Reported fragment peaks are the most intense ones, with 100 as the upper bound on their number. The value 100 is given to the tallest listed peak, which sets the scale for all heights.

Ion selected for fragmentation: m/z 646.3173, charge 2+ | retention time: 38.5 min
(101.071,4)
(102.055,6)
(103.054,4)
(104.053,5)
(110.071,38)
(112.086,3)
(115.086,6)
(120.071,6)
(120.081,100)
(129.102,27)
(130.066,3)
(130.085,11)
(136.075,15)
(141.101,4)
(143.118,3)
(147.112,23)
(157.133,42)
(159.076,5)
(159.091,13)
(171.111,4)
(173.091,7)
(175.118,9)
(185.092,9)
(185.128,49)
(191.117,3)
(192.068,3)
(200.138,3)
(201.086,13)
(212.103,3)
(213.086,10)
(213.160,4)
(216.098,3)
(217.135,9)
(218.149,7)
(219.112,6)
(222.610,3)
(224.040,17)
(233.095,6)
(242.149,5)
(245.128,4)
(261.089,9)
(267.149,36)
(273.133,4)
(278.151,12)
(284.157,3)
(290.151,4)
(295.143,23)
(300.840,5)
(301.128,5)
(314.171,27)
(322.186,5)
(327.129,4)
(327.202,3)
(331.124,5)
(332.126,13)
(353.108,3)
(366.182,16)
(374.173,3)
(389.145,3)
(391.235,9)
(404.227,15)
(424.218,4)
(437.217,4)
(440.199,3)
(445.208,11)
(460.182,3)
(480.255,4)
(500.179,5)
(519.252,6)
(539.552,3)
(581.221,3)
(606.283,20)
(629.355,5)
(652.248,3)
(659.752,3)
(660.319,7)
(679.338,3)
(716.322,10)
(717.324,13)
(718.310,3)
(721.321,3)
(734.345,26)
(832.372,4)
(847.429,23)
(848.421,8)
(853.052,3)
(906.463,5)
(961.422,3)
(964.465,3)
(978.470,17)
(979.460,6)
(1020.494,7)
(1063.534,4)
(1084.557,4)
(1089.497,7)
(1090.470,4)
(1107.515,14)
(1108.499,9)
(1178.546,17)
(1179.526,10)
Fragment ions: b2 185.128, a2 157.133, b3 314.171, y1-H2O 129.102, y6 734.345, y7 847.429, y1 147.112, y5 606.283, y8 978.470, y10 1178.546, y3 404.227, y9 1107.515, y6-NH3 717.324, internal AEM 332.126, imm W 159.091, y1-NH3 130.085, b4 445.208, y2 218.149, y9-H2O 1089.497, imm E 102.055, y4 519.252, internal QSD 331.124, imm M 104.053, imm Q 101.071, y7++ 424.218, y2-H2O 200.138, internal SDW 389.145, internal EMI 374.173, internal SDWA 460.182
Likeliest peptide: IAEMIQSDWAK
Conf.: fairly high
Modified residues: none
Molecular formula: C57H90N14O18S
Monoisotopic mass: 1290.6278 Da
Precursor error: -6.0 ppm
Intensity explained: 42%
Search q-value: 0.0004
Measured neutral mass: 1290.620 Da
Residues whose order the peaks leave open: none

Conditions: The enzyme used for digestion was trypsin. Tandem mass spectra were obtained on Q Exactive HF.